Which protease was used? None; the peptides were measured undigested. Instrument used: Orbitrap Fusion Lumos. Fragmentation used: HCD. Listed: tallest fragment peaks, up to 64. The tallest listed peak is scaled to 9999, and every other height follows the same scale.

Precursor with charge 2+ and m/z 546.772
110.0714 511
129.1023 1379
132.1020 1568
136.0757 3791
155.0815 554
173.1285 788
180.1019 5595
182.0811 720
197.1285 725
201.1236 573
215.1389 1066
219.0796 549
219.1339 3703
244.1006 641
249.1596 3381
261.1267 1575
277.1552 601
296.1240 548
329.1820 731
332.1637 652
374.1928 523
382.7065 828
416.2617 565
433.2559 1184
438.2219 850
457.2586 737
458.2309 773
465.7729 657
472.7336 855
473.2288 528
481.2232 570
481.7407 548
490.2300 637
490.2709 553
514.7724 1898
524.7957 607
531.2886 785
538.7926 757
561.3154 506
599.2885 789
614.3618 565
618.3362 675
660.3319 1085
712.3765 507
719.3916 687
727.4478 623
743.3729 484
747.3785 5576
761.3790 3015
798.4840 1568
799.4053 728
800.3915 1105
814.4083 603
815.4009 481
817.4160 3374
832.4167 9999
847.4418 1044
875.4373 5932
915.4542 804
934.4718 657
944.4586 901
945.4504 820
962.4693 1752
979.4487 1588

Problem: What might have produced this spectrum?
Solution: IM(+15.99)ATEDRQL
Confidence: almost certain

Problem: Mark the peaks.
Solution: y1 (132.1020), b2-64 (197.1285), b2 (261.1267), b3 (332.1637), y3 (416.2617), y8-64^2 (458.2309), b8^2 (481.2232), y8^2 (490.2300), prec-64^2 (514.7724), y4 (531.2886), y5 (660.3319), y6-18 (743.3729), y6 (761.3790), y7-18 (814.4083), y7 (832.4167), y8-64 (915.4542), y8 (979.4487)
Apparently also in the isolation window: YIRQGEQSL, charge 2, m/z 547.29; its peaks: y2 (219.1339), b2 (277.1552), b3 (433.2559), b4 (561.3154), b5 (618.3362), b6 (747.3785), y7 (817.4160), b7 (875.4373), b8 (962.4693)